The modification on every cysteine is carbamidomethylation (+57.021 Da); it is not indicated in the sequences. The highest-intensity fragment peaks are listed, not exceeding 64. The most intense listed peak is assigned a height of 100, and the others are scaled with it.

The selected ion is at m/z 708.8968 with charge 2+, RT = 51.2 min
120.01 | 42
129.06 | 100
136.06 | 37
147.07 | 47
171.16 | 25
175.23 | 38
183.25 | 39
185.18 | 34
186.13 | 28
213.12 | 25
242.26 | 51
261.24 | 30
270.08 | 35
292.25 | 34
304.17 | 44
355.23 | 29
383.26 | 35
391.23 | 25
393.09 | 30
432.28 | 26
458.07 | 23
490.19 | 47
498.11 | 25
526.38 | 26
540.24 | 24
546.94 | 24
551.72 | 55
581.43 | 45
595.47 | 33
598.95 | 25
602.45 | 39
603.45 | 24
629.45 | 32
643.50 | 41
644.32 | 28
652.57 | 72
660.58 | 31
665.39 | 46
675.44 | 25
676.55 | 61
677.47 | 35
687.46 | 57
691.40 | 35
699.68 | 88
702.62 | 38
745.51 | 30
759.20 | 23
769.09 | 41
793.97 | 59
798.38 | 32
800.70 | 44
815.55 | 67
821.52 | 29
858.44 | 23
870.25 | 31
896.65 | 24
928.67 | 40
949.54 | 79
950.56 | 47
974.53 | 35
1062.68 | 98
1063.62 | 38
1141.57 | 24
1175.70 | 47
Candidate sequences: {"IKILGSEGEPAFR": "99%"}
Formula: C64H105N17O19; Bond coverage: 6 of 12; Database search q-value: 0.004; Neutral mass: 1415.779 Da; Order taken from the database: G5-E7, G8-F12
Identified fragments:
175.23	y1
242.26	b2
355.23	b3
652.57	y12++
676.55	y6
677.47	y6 M+1
699.68	p-H2O++
949.54	y9
950.56	y9 M+1
1062.68	y10
1063.62	y10 M+1
1175.70	y11

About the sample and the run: Enzymatic digestion was performed using trypsin. Instrument = Orbitrap Eclipse. Low-resolution MS/MS; allow 0.5 m/z on fragment masses.